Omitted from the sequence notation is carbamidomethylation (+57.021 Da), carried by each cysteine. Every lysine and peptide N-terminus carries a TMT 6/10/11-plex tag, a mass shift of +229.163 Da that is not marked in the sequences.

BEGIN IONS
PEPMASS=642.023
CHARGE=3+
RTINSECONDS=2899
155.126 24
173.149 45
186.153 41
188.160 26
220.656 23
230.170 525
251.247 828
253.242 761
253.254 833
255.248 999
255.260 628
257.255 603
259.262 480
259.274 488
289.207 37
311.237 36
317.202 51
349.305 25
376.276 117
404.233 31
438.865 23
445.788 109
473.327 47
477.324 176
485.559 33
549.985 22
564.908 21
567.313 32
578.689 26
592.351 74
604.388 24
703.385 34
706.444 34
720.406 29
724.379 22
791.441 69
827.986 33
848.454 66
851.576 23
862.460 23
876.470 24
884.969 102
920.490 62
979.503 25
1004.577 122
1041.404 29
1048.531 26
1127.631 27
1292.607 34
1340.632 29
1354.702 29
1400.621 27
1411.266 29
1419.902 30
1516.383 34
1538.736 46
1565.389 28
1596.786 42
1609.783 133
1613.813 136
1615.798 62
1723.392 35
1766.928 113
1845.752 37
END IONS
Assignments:
y_1 +K 376.276
y_2 +T 477.324
y_3 +D 592.351
y_4 +Q 720.406
y_5 +A 791.441
y_6 +E 920.490
b_1 +S 317.202
b_2 +S 404.233
b_5 +QKD 1004.577
b_6^2 +E 567.313
b_9^2 +AQD 724.379
y_4-NH3 703.385
a_1 289.207
whole tag 230.170
Shortlist:
#1 SSQKDEAQDTK (90%)
Mods: only the fixed ones; Monoisotopic mass: 1923.0518 Da; Cleavages seen: 8 of 10; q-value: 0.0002; Protein match: Transmembrane protein 132 (MGAL_10B087244, A0A8B6F1J6); Position in protein: 814-824; Species: Mytilus galloprovincialis

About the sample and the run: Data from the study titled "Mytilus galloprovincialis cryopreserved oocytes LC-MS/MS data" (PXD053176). Species sampled: Mytilus galloprovincialis. Conditions of this sample: material: oocytes; multiplexed conditions: seawater control, DMSO 1.5 M, ethylene glycol 1.5 M, each cryoprotectant with flash freezing or monitored slow freezing; fraction: 3. The protease used was trypsin. The data come from LTQ Orbitrap Elite.